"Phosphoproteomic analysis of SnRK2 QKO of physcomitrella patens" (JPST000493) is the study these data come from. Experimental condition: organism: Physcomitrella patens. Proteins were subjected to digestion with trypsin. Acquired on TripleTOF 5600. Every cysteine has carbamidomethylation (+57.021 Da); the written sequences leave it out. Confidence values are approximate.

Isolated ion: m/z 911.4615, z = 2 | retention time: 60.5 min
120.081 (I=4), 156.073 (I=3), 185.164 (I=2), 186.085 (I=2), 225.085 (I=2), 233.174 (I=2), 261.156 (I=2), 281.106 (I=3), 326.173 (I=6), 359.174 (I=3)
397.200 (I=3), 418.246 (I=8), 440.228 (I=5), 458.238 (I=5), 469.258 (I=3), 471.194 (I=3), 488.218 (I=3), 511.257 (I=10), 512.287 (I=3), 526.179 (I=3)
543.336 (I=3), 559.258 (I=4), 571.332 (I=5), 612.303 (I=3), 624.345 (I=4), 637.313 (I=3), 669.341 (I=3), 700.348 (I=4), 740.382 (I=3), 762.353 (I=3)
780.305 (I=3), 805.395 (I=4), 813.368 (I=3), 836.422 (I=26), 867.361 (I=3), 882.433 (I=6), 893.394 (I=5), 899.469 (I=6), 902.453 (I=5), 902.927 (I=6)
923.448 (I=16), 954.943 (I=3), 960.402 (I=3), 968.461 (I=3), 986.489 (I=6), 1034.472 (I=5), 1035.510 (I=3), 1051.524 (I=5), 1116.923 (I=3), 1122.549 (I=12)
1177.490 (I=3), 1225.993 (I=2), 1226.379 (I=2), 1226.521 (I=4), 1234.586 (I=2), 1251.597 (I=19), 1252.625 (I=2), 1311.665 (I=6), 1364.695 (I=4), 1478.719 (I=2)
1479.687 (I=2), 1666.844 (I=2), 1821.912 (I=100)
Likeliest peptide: MVVLQAEQSYLNEAAR
Conf.: 0.80
Next best: MVVQLAEQSYLNEAAR (0.10)
Precursor neutral mass: 1820.908 Da
Annotated peaks under the best match: y7 (836.422); y8 (923.448); y9 (1051.524); y11 (1251.597); b5 (571.332); b8 (899.469); b9 (986.489); y9-NH3 (1034.472); y11-NH3 (1234.586); b6-H2O (624.345); b8-NH3 (882.433); a5 (543.336); parent-H2O²⁺ (902.453); parent (1821.912)